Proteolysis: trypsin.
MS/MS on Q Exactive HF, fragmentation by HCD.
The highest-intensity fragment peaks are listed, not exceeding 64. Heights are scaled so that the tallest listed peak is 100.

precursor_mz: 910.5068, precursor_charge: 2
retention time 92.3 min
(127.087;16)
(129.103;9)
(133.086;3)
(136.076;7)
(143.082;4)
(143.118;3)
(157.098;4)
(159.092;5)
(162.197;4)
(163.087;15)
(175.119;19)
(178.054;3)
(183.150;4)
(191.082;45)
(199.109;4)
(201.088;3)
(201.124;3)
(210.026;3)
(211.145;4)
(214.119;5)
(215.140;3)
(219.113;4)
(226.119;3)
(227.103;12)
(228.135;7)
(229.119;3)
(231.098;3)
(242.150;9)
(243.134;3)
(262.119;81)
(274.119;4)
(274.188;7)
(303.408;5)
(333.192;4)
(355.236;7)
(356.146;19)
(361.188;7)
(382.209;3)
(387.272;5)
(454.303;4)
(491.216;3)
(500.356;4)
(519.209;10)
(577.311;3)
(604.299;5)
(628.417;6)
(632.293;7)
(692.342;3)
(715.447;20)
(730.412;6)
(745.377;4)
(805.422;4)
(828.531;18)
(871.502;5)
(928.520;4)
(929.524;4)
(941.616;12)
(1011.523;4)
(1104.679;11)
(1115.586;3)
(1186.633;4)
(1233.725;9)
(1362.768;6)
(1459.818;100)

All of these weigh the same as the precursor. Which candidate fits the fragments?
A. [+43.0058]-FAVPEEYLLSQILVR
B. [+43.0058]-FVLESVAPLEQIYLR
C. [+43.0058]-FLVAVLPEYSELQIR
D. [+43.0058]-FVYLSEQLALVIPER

(A)
b and y ions matched to peaks: 16 for A, 2 for B, 2 for C and 2 for D.

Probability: 0.90
Labelled peaks:
m/z 175.12: y1
m/z 274.19: y2
m/z 387.27: y3
m/z 500.36: y4
m/z 628.42: y5
m/z 715.45: y6
m/z 828.53: y7
m/z 941.62: y8
m/z 1104.68: y9
m/z 1233.73: y10
m/z 1362.77: y11
m/z 1459.82: y12
m/z 730.41: y12^2
m/z 191.08: b1
m/z 262.12: b2
m/z 361.19: b3
m/z 163.09: a1
m/z 333.19: a3
m/z 199.11: internal PE-CO
m/z 201.12: internal LS
m/z 227.10: internal PE
m/z 242.15: internal QI
m/z 355.24: internal QIL
m/z 356.15: internal PEE
m/z 454.30: internal QILV
m/z 519.21: internal PEEY
m/z 632.29: internal PEEYL
m/z 745.38: internal PEEYLL
m/z 136.08: immonium Y